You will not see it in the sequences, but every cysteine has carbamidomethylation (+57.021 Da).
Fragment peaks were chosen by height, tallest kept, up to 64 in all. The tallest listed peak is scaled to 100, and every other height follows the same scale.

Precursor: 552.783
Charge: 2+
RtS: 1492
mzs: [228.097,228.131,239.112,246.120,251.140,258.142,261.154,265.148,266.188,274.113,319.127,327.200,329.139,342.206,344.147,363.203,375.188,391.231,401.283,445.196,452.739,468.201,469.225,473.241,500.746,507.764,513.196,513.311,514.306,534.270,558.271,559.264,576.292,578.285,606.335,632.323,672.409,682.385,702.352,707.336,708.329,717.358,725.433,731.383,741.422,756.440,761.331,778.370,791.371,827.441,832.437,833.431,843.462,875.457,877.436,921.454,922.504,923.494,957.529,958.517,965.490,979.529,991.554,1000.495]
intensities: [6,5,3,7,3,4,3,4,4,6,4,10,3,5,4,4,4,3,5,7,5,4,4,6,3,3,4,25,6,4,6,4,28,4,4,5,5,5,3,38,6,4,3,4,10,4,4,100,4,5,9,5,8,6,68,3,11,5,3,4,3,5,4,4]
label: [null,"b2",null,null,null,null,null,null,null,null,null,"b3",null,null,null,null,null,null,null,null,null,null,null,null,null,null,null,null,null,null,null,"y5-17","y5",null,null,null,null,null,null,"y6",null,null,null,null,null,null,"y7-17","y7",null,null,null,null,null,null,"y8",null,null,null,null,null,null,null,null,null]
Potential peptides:
* NLVAMGCLAR - fairly confident, 90%
PTMs: only the fixed ones | Explained intensity: 47% | Bonds covered: 4 of 9 | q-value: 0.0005 | Taxon: Mus musculus | Precursor neutral mass: 1103.551 Da | Residues whose order the peaks leave open: N1-L2, G6-R10

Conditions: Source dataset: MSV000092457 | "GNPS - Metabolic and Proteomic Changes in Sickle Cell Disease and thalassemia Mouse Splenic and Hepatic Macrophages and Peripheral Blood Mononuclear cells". Sample species: Mus musculus. Protein digestion was performed with trypsin. Data were collected on timsTOF Pro 2.